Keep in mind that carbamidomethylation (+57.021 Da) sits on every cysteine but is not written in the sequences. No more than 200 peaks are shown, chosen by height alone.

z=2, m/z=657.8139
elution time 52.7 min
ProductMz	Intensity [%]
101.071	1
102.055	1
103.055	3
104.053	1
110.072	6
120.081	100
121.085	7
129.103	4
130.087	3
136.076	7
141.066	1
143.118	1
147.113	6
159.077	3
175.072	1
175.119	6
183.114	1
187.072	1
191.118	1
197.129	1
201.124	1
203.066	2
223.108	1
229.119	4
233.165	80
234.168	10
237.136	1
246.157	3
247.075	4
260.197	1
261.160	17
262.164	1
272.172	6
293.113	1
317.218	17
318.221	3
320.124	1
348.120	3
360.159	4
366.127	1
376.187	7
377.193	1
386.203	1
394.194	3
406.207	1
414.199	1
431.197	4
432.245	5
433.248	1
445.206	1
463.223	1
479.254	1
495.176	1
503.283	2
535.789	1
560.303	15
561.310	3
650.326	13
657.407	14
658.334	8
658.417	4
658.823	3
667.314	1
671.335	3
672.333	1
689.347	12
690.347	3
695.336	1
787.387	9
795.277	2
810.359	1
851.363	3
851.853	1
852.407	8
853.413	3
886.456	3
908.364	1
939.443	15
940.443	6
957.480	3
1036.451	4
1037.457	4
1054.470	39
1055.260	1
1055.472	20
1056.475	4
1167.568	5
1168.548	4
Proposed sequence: FLDSYEGADGIK (near certain, 99%)
Chemical formula: C59H87N13O21 | Cleavages seen: 10 of 11 | Residues whose order the peaks leave open: F1-L2
Ions assigned: 120.08 -> Imm-F, 233.17 -> a2, 1054.47 -> y10, 1055.47 -> y10+i, 261.16 -> b2, 317.22 -> y3, 560.30 -> y6, 939.44 -> y9, 689.35 -> y7, 234.17 -> a2+i, 852.41 -> y8, 121.09 -> Imm-F+i, 136.08 -> Imm-Y, 376.19 -> b3, 147.11 -> y1, 940.44 -> y9+i, 432.25 -> y4, 1056.48 -> y10+2i, 1036.45 -> y10-H2O, 229.12 -> internal LD, 1037.46 -> y10-H2O+i, 129.10 -> y1-H2O, 690.35 -> y7+i, 318.22 -> y3+i, 853.41 -> y8+i, 130.09 -> y1-NH3, 348.12 -> internal DSY-H2O, 561.31 -> y6+i, 159.08 -> internal EG-CO, 671.34 -> y7-H2O, 503.28 -> y5, 203.07 -> internal DS, 201.12 -> internal LD-CO, 187.07 -> internal EG, 463.22 -> b4, 377.19 -> b3+i, 495.18 -> internal DSYE, 262.16 -> b2+i, 366.13 -> internal DSY, 175.07 -> internal DS-CO, 445.21 -> b4-H2O, 672.33 -> y7-H2O+i, 433.25 -> y4+i, 293.11 -> internal YE, 260.20 -> y2, 102.06 -> Imm-E

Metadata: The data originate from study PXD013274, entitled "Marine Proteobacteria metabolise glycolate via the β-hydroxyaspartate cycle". The analysed material came from Paracoccus denitrificans PD1222. Recorded for this sample: strain: PD1222; material: cells; time: mid-exponential phase; extract: SDS lysate, tryptic peptides (SP3). Digest: trypsin. What were the spectra measured on? Q Exactive.